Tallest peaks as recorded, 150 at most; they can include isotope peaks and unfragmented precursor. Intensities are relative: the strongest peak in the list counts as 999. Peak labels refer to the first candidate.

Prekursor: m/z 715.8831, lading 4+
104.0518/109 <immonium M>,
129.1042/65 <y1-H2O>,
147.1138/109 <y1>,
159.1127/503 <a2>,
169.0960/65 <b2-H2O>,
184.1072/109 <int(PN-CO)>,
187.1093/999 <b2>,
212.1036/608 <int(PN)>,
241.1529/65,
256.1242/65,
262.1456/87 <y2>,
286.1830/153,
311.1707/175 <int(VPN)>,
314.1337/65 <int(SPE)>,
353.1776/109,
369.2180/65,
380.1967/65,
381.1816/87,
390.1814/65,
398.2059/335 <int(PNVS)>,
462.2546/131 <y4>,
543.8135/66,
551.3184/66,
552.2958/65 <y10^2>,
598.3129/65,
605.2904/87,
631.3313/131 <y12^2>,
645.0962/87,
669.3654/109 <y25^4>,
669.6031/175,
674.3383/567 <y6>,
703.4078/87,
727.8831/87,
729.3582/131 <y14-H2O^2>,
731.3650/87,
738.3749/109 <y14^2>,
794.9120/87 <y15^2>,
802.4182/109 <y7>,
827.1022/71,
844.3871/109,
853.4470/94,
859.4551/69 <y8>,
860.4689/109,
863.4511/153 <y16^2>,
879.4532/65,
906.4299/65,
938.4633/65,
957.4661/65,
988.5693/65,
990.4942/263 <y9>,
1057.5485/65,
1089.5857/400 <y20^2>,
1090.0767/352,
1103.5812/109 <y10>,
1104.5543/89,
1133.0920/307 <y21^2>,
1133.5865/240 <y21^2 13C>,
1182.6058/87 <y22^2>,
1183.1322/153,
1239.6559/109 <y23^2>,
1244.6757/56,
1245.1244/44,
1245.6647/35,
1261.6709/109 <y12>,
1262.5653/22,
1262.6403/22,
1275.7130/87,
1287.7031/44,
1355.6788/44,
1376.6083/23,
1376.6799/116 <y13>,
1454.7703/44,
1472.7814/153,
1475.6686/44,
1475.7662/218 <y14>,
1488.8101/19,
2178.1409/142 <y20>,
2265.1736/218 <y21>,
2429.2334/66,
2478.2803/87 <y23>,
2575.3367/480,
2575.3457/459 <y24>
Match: SVVPNVSPELLHLVDSAIMGKPDSLDK [very strong, 99%]
Formula: C126H210N32O41S
Calculated monoisotopic mass: 2859.5052 Da
Explained intensity: 66%
Bonds covered: 19 of 26
Source protein: BEACH domain-containing protein (CEY00_Acc14608, A0A2R6QSA9)
Protein positions: 174-200
Measured neutral mass: 2859.503 Da
Stretches of unproven order: S1-V2, P8-L11, S16-A17, P22-D23, S24-L25

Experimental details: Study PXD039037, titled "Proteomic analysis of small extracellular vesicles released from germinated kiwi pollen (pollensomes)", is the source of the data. Sample source (organism): Actinidia chinensis. Extracellular vesicles (pollensomes) were isolated from the medium of kiwi pollen germinated in vitro and profiled by proteomics. The aim was to characterise the vesicle proteome and its markers such as ALIX homolog. Experimental condition: material: extracellular vesicles from pollen; treatment: germinated pollen; medium: germination medium (10% sucrose, boric acid, calcium nitrate). The sample was digested using trypsin. Analysis was carried out on TripleTOF 6600.